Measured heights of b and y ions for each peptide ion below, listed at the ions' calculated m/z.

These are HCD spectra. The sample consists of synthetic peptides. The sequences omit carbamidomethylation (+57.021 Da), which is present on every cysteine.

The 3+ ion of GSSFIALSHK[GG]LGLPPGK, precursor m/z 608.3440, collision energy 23
145.061=6 "b2+"
147.113=12 "y1+"
379.161=12 "b4+"
398.240=26 "y4+"
492.245=11 "b5+"
530.817=5 "y9++"
563.282=7 "b6+"
568.345=22 "y6+"
574.333=26 "y10++"
628.343=16 "b11++"
630.875=34 "y11++"
666.393=100 "y12++"
713.396=15 "b13++"
722.935=71 "y13++"
796.470=37 "y14++"
839.986=42 "y15++"

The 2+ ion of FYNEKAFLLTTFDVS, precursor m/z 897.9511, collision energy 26
205.118=21 "y2+"
311.139=21 "b2+"
320.145=6 "y3+"
425.182=8 "b3+"
467.214=10 "y4+"
507.258=5 "b8++"
554.225=13 "b4+"
563.800=16 "b9++"
568.261=9 "y5+"
614.324=18 "b10++"
664.848=8 "b11++"
669.309=16 "y6+"
682.320=9 "b5+"
738.382=3 "b12++"
753.357=21 "b6+"
782.393=9 "y7+"
795.896=74 "b13++"
845.430=11 "b14++"
895.477=4 "y8+"
900.425=34 "b7+"
1013.509=54 "b8+"
1126.593=100 "b9+"
1227.641=34 "b10+"
1241.678=2 "y11+"
1328.688=13 "b11+"
1475.757=3 "b12+"
1484.763=4 "y13+"
1590.784=18 "b13+"

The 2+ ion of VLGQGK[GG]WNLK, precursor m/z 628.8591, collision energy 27
147.113=9 "y1+"
213.160=31 "b2+"
260.197=6 "y2+"
270.181=6 "b3+"
374.240=8 "y3+"
398.240=5 "b4+"
430.243=3 "y6++"
494.272=7 "y7++"
522.783=59 "y8++"
560.319=16 "y4+"
579.325=44 "y9++"
697.399=6 "b6+"
802.457=8 "y5+"
859.478=52 "y6+"
883.478=3 "b7+"
987.537=9 "y7+"
997.521=3 "b8+"
1044.558=100 "y8+"
1110.605=5 "b9+"
1157.643=6 "y9+"

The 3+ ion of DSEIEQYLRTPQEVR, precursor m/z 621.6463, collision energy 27
175.119=3 "y1+"
203.066=13 "b2+"
274.187=6 "y2+"
314.674=2 "y5++"
332.109=23 "b3+"
443.249=10 "y7++"
445.193=5 "b4+"
499.791=12 "y8++"
574.235=2 "b5+"
581.322=21 "y9++"
628.341=6 "y5+"
645.352=34 "y10++"
709.873=100 "y11++"
729.389=3 "y6+"
766.415=68 "y12++"
830.936=32 "y13++"

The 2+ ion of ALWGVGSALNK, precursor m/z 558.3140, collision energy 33
147.113=5 "y1+"
185.128=16 "b2+"
261.156=24 "y2+"
371.208=3 "b3+"
374.240=13 "y3+"
428.229=18 "b4+"
445.277=10 "y4+"
466.253=6 "y9++"
527.298=2 "b5+"
532.309=9 "y5+"
589.330=67 "y6+"
671.351=3 "b7+"
688.399=27 "y7+"
745.420=100 "y8+"
931.500=45 "y9+"

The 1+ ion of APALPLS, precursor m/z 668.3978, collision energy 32
169.097=27 "b2+"
219.134=6 "y2+"
240.134=97 "b3+"
316.187=100 "y3+"
353.218=47 "b4+"
429.271=12 "y4+"
450.271=8 "b5+"
563.355=6 "b6+"
597.361=3 "y6+"

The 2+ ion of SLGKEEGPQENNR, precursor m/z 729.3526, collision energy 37
175.119=10 "y1+"
201.123=16 "b2+"
258.145=5 "b3+"
289.162=4 "y2+"
379.183=2 "y6++"
386.240=4 "b4+"
403.205=17 "y3+"
472.215=1 "y8++"
515.282=18 "b5+"
532.247=11 "y4+"
600.784=9 "y10++"
629.295=14 "y11++"
644.325=8 "b6+"
660.306=4 "y5+"
685.837=3 "y12++"
701.346=3 "b7+"
757.359=38 "y6+"
814.380=100 "y7+"
943.423=72 "y8+"
1072.465=79 "y9+"
1200.560=6 "y10+"
1257.582=24 "y11+"

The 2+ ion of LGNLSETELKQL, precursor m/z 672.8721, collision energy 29
132.102=5 "y1+"
171.113=14 "b2+"
260.160=25 "y2+"
285.156=100 "b3+"
388.255=37 "y3+"
398.240=18 "b4+"
485.272=5 "b5+"
501.340=14 "y4+"
607.325=7 "b11++"
614.314=3 "b6+"
616.330=1 "y11++"
630.382=6 "y5+"
715.362=2 "b7+"
731.430=14 "y6+"
844.405=6 "b8+"
860.472=11 "y7+"
947.504=40 "y8+"
957.489=7 "b9+"
1060.589=7 "y9+"
1085.584=5 "b10+"
1174.631=3 "y10+"
1213.642=2 "b11+"
1231.653=8 "y11+"

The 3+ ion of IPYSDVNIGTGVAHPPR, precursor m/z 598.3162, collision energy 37
175.119=16 "y1+"
211.144=10 "b2+"
253.645=7 "y4++"
272.172=9 "y2+"
289.164=3 "y5++"
338.698=1 "y6++"
367.209=5 "y7++"
369.224=100 "y3+"
374.207=1 "b3+"
417.733=4 "y8++"
446.243=10 "y9++"
502.785=4 "y10++"
506.283=26 "y4+"
559.807=4 "y11++"
576.266=5 "b5+"
577.320=28 "y5+"
609.341=4 "y12++"
666.855=2 "y13++"
675.335=4 "b6+"
676.389=5 "y6+"
710.371=8 "y14++"
733.410=25 "y7+"
761.388=2 "b15++"
789.378=15 "b7+"
791.902=5 "y15++"
834.458=15 "y8+"
891.480=63 "y9+"
902.462=2 "b8+"
1004.564=11 "y10+"
1118.607=12 "y11+"
1217.675=2 "y12+"
1332.702=1 "y13+"
1419.734=2 "y14+"

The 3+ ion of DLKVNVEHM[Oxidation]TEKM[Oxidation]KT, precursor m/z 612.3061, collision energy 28
120.066=33 "y1+"
229.118=22 "b2+"
248.160=22 "y2+"
456.282=22 "b4+"
468.251=22 "b8++"
519.241=22 "y8++"
541.769=22 "b9++"
570.325=11 "b5+"
690.318=56 "y11++"
739.853=100 "y12++"
753.381=22 "y6+"
794.379=22 "b13++"
803.900=56 "y13++"

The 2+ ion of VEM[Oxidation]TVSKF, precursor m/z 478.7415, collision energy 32
166.086=91 "y1+"
229.118=100 "b2+"
294.181=51 "y2+"
364.686=12 "y6++"
376.154=23 "b3+"
381.213=99 "y3+"
396.202=17 "b7++"
477.201=18 "b4+"
480.282=36 "y4+"
581.329=69 "y5+"
728.365=88 "y6+"
857.407=70 "y7+"

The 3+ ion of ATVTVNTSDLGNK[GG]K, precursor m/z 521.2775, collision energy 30
147.113=27 "y1+"
173.092=59 "b2+"
252.150=3 "y3++"
337.203=6 "y5++"
373.208=11 "b4+"
389.251=16 "y2+"
438.233=10 "y7++"
472.277=4 "b5+"
488.757=8 "y8++"
503.294=23 "y3+"
545.778=30 "y9++"
560.315=100 "y4+"
595.312=22 "y10++"
645.836=28 "y11++"
673.399=46 "y5+"
687.367=7 "b7+"
788.426=48 "y6+"
875.458=49 "y7+"
889.426=4 "b9+"
976.506=30 "y8+"
1090.549=42 "y9+"
1189.617=7 "y10+"

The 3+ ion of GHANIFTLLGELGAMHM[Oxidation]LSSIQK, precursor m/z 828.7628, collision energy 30
147.113=17 "y1+"
195.088=100 "b2+"
266.125=44 "b3+"
275.171=20 "y2+"
380.168=34 "b4+"
388.255=3 "y3+"
475.287=13 "y4+"
480.253=11 "y8++"
484.272=3 "b9++"
493.252=46 "b5+"
512.782=3 "b10++"
545.773=4 "y9++"
562.320=10 "y5+"
609.802=9 "y11++"
640.320=14 "b6+"
666.344=11 "y12++"
675.404=5 "y6+"
730.865=3 "y13++"
741.368=15 "b7+"
759.376=20 "y14++"
815.918=15 "y15++"
822.439=10 "y7+"
854.452=24 "b8+"
872.460=10 "y16++"
922.984=17 "y17++"
959.498=22 "y8+"
967.536=15 "b9+"
996.518=23 "y18++"
1024.557=4 "b10+"
1053.060=4 "y19++"
1090.538=14 "y9+"
1110.082=5 "y20++"
1145.600=17 "y21++"
1153.600=13 "b11+"
1161.575=4 "y10+"
1218.597=29 "y11+"
1331.681=10 "y12+"
1517.745=13 "y14+"

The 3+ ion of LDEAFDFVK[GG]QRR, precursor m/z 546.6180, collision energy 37
175.119=39 "y1+"
229.118=37 "b2+"
474.280=100 "y6++"
531.794=17 "y7++"
605.328=31 "y8++"
640.847=53 "y9++"
701.417=6 "y4+"
705.368=78 "y10++"
762.881=96 "y11++"